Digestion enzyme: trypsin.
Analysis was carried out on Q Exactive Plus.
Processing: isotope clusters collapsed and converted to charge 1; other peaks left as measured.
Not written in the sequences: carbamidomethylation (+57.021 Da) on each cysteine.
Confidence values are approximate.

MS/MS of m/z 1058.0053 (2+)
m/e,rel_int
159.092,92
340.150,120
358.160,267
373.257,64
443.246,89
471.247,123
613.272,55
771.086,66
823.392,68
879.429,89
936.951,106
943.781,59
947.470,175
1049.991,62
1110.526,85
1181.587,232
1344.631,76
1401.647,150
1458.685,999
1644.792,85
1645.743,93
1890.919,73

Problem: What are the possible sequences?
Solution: ELDLWGGYAYDESKDVVR 0.99

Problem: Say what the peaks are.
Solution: imm. W 159.092, b3-H2O 340.150, b3 358.160, y3 373.257, b4 471.247, y15++ 879.429, y16++ 936.951, y8 947.470, y9 1110.526, y10 1181.587, y11 1344.631, y12 1401.647, y13 1458.685, y14 1644.792